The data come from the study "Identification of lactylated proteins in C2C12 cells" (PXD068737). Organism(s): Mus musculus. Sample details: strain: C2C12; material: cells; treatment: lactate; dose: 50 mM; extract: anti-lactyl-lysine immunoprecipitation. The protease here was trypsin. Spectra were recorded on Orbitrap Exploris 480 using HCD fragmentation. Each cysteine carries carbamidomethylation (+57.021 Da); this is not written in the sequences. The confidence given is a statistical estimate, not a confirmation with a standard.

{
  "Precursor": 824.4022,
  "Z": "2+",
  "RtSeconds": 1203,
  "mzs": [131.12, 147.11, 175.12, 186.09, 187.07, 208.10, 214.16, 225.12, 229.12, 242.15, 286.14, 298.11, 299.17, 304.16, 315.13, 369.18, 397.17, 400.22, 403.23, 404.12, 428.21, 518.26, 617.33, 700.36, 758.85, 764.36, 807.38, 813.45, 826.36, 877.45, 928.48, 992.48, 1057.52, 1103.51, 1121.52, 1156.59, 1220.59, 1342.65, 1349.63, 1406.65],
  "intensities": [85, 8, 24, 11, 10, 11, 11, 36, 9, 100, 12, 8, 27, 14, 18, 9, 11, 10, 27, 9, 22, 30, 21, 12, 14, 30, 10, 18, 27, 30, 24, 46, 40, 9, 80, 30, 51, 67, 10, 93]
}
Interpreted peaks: [(175.12, "y1"), (304.16, "y2"), (403.23, "y3"), (518.26, "y4"), (617.33, "y5"), (764.36, "y6"), (877.45, "y7"), (992.48, "y8"), (1121.52, "y9"), (1220.59, "y10"), (1349.63, "y11"), (1406.65, "y12"), (242.15, "b2"), (299.17, "b3"), (428.21, "b4"), (700.36, "y6-CH4SO"), (813.45, "y7-CH4SO"), (928.48, "y8-CH4SO"), (1057.52, "y9-CH4SO"), (1103.51, "y9-H2O"), (1156.59, "y10-CH4SO"), (1342.65, "y12-CH4SO"), (758.85, "y13-H2O++"), (225.12, "b2-NH3"), (214.16, "a2"), (400.22, "a4"), (186.09, "QG internal"), (187.07, "GE internal"), (229.12, "EV internal"), (286.14, "GEV internal"), (315.13, "QGE internal")]
Leading candidate: LQGEVEDLM[Oxidation]VDVER
Chance of being right: 0.99
Monoisotopic mass: 1646.7822 Da
Mass error: +4.7 ppm
Protein match: Myosin-3 (Myh3, P13541)
Position in protein: 1422-1435
Organism: Mus musculus
Observed mass: 1646.790 Da
Order taken from the database: L1-Q2